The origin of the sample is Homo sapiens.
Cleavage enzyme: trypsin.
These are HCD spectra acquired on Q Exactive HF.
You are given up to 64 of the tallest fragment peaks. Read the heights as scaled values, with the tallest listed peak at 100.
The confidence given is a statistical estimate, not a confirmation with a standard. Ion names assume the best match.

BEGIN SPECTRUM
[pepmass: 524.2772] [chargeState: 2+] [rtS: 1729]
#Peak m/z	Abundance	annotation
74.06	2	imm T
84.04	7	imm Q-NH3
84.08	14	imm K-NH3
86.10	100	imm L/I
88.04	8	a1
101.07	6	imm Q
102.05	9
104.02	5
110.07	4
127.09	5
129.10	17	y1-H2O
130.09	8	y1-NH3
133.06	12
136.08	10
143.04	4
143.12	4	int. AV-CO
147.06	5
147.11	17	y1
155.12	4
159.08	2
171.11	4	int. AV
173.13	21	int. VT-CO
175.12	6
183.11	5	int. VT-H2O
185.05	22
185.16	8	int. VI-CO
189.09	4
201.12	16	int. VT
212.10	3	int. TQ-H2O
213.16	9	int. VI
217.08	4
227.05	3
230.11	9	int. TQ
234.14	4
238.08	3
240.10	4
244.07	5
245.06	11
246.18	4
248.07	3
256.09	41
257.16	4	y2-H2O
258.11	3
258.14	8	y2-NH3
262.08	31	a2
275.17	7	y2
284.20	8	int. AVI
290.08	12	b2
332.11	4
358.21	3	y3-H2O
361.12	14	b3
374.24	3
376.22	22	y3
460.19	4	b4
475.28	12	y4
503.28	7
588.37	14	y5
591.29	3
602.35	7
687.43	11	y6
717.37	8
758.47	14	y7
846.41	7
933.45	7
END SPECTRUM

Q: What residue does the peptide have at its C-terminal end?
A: Lysine, written K.

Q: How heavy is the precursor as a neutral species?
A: 1046.540 Da = 2 × (m/z − 1.00728).

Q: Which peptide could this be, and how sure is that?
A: DC(pam)AVIVTQK
Probability correct: 0.99
Alternatives: none in contention

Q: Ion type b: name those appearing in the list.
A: b2, b3 and b4.

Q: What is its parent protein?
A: Proteasome subunit alpha type-6 (PSMA6, P60900), residues 46 to 54.